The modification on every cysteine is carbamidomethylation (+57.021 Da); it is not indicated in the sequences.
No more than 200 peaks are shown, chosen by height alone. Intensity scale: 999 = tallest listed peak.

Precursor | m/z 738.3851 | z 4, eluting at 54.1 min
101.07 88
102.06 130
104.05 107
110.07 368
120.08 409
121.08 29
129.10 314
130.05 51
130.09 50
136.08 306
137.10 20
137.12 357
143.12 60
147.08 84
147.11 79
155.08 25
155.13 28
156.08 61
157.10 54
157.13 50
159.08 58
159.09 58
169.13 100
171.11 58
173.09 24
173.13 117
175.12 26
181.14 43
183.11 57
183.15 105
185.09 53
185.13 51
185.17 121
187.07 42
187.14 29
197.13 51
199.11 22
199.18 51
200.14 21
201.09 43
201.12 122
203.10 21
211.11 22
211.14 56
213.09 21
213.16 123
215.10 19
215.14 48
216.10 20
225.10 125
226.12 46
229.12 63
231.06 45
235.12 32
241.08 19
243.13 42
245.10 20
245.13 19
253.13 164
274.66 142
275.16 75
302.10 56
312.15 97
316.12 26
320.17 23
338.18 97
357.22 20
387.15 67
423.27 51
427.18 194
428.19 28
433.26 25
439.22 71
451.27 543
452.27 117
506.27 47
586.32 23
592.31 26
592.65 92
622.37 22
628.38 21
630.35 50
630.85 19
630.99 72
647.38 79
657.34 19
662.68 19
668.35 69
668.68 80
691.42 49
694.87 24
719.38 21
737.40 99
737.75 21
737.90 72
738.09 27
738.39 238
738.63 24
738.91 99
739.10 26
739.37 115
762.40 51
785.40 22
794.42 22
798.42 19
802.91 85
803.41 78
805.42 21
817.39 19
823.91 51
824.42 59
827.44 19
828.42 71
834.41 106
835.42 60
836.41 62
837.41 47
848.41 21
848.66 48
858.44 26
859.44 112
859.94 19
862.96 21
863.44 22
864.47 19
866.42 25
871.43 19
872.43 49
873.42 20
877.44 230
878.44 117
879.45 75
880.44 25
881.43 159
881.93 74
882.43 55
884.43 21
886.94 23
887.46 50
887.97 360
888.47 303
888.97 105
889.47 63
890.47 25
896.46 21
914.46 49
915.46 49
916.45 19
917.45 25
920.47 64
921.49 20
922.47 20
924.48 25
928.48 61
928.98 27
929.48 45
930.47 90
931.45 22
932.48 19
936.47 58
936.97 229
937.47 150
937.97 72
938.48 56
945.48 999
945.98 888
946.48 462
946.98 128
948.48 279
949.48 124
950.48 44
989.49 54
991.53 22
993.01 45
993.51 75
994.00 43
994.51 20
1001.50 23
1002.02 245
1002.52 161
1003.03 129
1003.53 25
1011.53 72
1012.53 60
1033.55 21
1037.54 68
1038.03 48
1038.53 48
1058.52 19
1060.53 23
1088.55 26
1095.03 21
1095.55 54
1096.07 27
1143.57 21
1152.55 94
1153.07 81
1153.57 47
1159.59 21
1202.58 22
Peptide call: HSLLPVDDAIN(deam)GLSEEQRQLRQTMAK
Conf.: very high, 99%
Runners-up: none
PTMs: deamidation on N11
Error: +4.6 ppm
Matched intensity: 59%
Cleavages seen: 13 of 25
From protein: Isovaleryl-CoA dehydrogenase, mitochondrial (IVD, P26440)
Observed mass: 2949.511 Da
Order taken from the database: H1-S2, G12-L13, S14-E15, Q17-A25
Identified fragments:
101.07 imm(Q)
102.06 imm(E)
104.05 imm(M)
110.07 imm(H)
129.10 y1-H2O
130.09 y1-NH3
143.12 int. GL-CO
147.11 y1
157.13 int. AI-CO
159.08 int. DA-CO
169.13 int. PV-CO
171.11 int. GL
183.15 int. LP-CO
185.13 int. AI
187.07 int. DA
197.13 int. PV
200.14 y2-H2O
201.12 y2-NH3
211.14 int. LP
215.10 int. VD
225.10 b2
229.12 int. IN(deam)
231.06 int. DD
274.66 b5++
275.16 b5++ isotope
302.10 int. DDA
312.15 int. PVD
320.17 b3-H2O
338.18 b3
387.15 int. EEQ
423.27 a4
427.18 int. PVDD
428.19 int. PVDD isotope
433.26 b4-H2O
439.22 b8++
451.27 b4
452.27 b4 isotope
592.31 y15+++
630.35 y10++
647.38 b6
668.35 y17+++
668.68 y17+++ isotope
694.87 y11++
802.91 y13++
803.41 y13++ isotope
837.41 b16-H2O++
877.44 b8
878.44 b8 isotope
879.45 b8 2nd isotope
887.97 y15++
888.47 y15++ isotope
888.97 y15++ 2nd isotope
889.47 y15++ 3rd isotope
930.47 b9-H2O
936.47 y16-H2O++
936.97 y16-NH3++
937.47 y16-NH3++ isotope
937.97 y16-NH3++ 2nd isotope
945.48 y16++
945.98 y16++ isotope
946.48 y16++ 2nd isotope
946.98 y16++ 3rd isotope
948.48 b9
949.48 b9 isotope
993.01 y17-H2O++
993.51 y17-NH3++
1002.02 y17++
1002.52 y17++ isotope
1003.03 y17++ 2nd isotope
1003.53 y17++ 3rd isotope
1037.54 y18++
1143.57 y20-H2O++

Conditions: This one is from Homo sapiens. Sample conditions: strain: MCF-7; material: cell lysate; method: SILAC, Q Exactive; silac pair: MCF-7 vs MCF-7 control. Fragmentation by HCD.